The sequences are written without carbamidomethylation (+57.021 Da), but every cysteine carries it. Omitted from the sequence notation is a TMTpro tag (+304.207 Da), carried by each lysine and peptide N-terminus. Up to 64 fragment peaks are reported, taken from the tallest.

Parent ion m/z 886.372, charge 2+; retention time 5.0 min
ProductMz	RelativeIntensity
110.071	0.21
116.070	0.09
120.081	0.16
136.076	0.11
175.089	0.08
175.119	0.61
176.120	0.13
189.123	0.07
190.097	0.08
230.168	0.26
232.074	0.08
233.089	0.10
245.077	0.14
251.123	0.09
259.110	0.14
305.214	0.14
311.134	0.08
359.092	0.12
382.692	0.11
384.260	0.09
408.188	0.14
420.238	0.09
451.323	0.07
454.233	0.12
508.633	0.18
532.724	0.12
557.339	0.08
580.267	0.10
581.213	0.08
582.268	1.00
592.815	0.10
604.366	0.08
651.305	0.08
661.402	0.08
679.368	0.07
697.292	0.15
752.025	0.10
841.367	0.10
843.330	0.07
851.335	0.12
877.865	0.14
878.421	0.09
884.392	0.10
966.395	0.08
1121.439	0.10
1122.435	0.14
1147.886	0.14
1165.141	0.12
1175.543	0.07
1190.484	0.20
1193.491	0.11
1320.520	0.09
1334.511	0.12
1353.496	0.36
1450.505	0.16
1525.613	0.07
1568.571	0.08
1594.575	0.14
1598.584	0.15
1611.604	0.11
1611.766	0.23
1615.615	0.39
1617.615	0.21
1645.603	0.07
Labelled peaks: imm(F) (120.081); imm(Y) (136.076); y1 (175.119); whole tag (305.214); b1 (420.238); b2 (580.267); y4 (582.268); b3 (651.305); y5 (697.292); prec-NH3^2 (877.865); y8 (1121.439); y8 13C (1122.435); b7 (1190.484); y10-H2O (1334.511)
Best hit: DCAYCTDEMFR
Conf.: 99%
PTMs: only the fixed ones; Formula: C67[13C]7H111N17[15N]2O25S3; Calculated mass: 1770.7336 Da; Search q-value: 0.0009; Neutral mass: 1770.729 Da

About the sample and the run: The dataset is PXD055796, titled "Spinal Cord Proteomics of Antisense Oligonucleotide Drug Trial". Taxon: Homo sapiens. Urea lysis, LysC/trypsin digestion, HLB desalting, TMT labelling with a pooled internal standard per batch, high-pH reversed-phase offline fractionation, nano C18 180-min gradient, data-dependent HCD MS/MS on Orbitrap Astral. Experimental condition: run type: fraction series; material: spinal cord tissue; extract: high-pH reversed-phase peptide fraction; fraction: 43. Digestion of the proteins employed trypsin. Fragment spectra were generated by HCD and measured on Orbitrap Astral.